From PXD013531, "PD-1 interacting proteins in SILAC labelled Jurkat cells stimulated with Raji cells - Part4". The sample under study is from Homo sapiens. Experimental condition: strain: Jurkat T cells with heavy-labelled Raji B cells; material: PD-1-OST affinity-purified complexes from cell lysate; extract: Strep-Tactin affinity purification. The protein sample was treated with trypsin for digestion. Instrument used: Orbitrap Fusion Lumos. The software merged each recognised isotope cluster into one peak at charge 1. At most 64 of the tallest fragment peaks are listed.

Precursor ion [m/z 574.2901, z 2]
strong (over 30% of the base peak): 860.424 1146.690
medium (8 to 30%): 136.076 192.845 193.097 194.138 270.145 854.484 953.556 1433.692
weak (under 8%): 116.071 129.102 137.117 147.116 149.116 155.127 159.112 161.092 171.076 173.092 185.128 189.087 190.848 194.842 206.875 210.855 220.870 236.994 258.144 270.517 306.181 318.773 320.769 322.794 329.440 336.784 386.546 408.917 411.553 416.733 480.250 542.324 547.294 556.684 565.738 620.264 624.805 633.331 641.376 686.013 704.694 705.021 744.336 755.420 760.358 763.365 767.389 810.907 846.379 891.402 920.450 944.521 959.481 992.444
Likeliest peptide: STVPTDFSSAK(+8) (near certain)
Modifications: a heavy SILAC label on K11
Mass error: +0.7 ppm
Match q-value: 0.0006
From protein: Leukocyte surface antigen CD47 (CD47, Q08722)
Protein positions: 75-85
Neutral mass: 1146.566 Da
Fragment matches: y1-H2O = 137.117, y1 = 155.127, a2 = 161.092, b2-H2O = 171.076, b2 = 189.087, b3-H2O = 270.145, y9++ = 480.250, y5 = 547.294, y7 = 763.365, y8 = 860.424, y9 = 959.481